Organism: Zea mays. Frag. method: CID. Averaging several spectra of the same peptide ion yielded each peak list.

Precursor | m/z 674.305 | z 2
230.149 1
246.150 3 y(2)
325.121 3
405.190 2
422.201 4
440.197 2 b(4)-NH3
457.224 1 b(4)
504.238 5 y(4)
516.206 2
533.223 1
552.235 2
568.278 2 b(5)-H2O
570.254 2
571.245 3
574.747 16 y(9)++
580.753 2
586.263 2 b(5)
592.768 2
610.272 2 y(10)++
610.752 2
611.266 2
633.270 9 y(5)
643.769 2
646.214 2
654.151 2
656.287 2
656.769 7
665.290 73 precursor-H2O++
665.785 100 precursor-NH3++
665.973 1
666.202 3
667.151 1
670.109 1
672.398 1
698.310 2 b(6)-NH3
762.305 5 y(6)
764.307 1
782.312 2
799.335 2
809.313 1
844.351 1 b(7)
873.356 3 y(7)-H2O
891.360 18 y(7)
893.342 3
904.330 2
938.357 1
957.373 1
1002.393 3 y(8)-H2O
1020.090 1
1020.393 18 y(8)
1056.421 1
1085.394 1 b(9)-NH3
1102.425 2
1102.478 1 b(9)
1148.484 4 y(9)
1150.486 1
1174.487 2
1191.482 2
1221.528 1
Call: QAKEEEEEEAR
Reliability: 0.99
Modifications: none | Calculated mass: 1346.5950 Da | Explained intensity: 78%